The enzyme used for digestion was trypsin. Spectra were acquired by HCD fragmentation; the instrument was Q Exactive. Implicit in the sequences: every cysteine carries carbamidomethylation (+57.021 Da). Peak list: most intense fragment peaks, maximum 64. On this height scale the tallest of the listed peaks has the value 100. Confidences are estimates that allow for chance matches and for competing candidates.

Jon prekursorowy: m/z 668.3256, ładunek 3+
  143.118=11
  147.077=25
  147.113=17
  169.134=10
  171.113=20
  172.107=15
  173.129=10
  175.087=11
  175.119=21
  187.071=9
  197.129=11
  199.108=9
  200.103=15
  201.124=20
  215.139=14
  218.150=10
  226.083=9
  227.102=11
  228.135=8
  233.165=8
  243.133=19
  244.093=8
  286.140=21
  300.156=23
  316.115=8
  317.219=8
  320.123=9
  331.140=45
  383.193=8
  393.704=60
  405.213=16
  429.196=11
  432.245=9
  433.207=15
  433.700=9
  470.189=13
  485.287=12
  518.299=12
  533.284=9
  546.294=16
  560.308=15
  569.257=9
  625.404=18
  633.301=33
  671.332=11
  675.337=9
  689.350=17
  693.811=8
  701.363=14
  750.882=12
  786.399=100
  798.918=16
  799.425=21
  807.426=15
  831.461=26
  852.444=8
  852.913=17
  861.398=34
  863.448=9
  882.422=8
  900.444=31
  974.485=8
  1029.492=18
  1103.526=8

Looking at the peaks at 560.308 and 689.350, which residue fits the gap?
The peaks are 129.042 apart, matching glutamate (E) with residue mass 129.043.

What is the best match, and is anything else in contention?
1. LGDFIEADIENPEQDVAK	firm, 99%

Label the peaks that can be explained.
* 143.118 = a2
* 147.113 = y1
* 171.113 = b2
* 187.071 = internal-AD
* 199.108 = internal-PE-CO
* 201.124 = y2-NH3
* 215.139 = internal-IE-CO
* 218.150 = y2
* 226.083 = internal-EN-H2O
* 227.102 = internal-PE
* 243.133 = internal-IE
* 244.093 = internal-EN
* 286.140 = b3
* 300.156 = internal-ADI
* 316.115 = internal-EAD
* 317.219 = y3
* 320.123 = internal-GDF
* 393.704 = y7^2
* 405.213 = a4
* 429.196 = internal-IEAD
* 432.245 = y4
* 433.207 = b4
* 470.189 = internal-ENPE
* 518.299 = a5
* 546.294 = b5
* 560.308 = y5
* 569.257 = internal-PEQDV
* 671.332 = y6-H2O
* 675.337 = b6
* 689.350 = y6
* 786.399 = y7
* 861.398 = b8
* 900.444 = y8
* 974.485 = b9
* 1029.492 = y9
* 1103.526 = b10

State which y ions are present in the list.
y1, y2, y3, y4, y5, y6, y7, y8 and y9.

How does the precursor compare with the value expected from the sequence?
The calculated value is m/z 668.3250, and the resulting error is +0.9 ppm.

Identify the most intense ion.
Assignment for m/z 786.399: y7, i.e. the last 7 residues (PEQDVAK), charge 1+.

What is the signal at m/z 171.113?
The peak at m/z 171.113 comes from b2, that is, the first 2 residues (LG), charge 1+.